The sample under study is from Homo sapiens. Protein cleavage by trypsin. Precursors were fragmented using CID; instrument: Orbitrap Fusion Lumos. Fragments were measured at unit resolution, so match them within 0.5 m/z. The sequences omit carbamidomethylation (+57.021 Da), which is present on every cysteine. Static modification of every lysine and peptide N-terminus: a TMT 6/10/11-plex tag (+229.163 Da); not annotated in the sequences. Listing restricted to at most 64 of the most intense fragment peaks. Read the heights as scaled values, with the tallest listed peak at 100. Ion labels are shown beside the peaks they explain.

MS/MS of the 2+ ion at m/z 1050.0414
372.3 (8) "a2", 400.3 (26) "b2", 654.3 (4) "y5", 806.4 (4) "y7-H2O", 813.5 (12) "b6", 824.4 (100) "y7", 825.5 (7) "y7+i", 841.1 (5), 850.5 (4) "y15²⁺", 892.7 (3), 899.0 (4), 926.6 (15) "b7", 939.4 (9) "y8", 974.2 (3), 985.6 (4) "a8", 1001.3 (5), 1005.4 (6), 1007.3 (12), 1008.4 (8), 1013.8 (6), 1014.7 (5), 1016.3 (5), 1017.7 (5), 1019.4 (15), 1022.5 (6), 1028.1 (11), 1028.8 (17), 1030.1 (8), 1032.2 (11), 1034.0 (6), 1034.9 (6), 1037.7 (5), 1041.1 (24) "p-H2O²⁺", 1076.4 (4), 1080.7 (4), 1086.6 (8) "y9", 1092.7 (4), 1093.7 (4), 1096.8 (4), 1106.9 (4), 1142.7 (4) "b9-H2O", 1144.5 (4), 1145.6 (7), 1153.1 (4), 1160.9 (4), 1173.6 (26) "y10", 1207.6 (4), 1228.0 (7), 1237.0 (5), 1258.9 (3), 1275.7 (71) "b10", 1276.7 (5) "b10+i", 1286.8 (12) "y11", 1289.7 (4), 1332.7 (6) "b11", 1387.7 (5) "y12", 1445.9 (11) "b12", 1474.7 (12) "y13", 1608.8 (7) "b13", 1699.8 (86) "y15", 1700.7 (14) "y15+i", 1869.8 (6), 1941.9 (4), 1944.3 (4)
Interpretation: GLPQSTISFDGIYANMR [99%]
Modifications: only the fixed ones; Theoretical neutral mass: 2098.0720 Da; Bond coverage: 11 of 16; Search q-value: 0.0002; Protein: Ataxin-2 (ATXN2, Q99700); Order not shown by the fragments: G1-L2, P3-Q4, A14-R17